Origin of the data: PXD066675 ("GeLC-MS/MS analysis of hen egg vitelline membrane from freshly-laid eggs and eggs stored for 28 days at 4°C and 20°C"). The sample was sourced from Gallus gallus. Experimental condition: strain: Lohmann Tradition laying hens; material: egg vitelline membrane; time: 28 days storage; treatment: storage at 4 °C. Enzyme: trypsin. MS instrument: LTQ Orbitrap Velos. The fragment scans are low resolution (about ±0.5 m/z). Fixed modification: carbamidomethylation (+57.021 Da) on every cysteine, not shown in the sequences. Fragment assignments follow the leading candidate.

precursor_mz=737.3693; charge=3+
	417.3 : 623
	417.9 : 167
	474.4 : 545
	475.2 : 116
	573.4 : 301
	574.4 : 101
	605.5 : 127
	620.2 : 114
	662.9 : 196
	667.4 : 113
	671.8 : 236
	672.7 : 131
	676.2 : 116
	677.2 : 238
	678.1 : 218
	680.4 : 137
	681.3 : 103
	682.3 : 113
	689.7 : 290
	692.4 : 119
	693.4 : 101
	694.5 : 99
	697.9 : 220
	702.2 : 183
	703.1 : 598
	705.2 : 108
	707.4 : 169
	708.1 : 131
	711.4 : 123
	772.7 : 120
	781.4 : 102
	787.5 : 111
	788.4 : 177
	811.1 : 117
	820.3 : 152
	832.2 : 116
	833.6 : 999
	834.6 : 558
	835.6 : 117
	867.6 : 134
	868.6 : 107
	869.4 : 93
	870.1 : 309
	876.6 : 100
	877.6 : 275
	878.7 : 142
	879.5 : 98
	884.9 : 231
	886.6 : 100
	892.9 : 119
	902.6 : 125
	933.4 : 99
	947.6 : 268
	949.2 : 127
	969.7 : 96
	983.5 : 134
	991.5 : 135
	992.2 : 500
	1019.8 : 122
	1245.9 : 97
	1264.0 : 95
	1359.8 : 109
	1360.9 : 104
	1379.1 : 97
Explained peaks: y4 at 474.4; y5 at 573.4; y7 at 833.6; y7^2 at 417.3; y8 at 947.6; y11^2 at 662.9; y14^2 at 820.3; y15^2 at 884.9; y17^2 at 991.5; b8 at 886.6; b12^2 at 689.7; b7-H2O at 781.4; y4 M+1 at 475.2; y5 M+1 at 574.4; y7 M+1 at 834.6
Best hit: EVDVEKVSTFENPYVDAIR, strong
Monoisotopic mass: 2209.0903 Da
Intensity explained: 39%
Backbone bonds with an ion: 8 of 18
From protein: Guanine nucleotide-binding protein subunit alpha (GNAQ, Q5F3B5)
Measured neutral mass: 2209.086 Da
Residues the ladder does not order: E1-V2, D3-V4, K6-S8, T9-E11, P13-Y14, D16-R19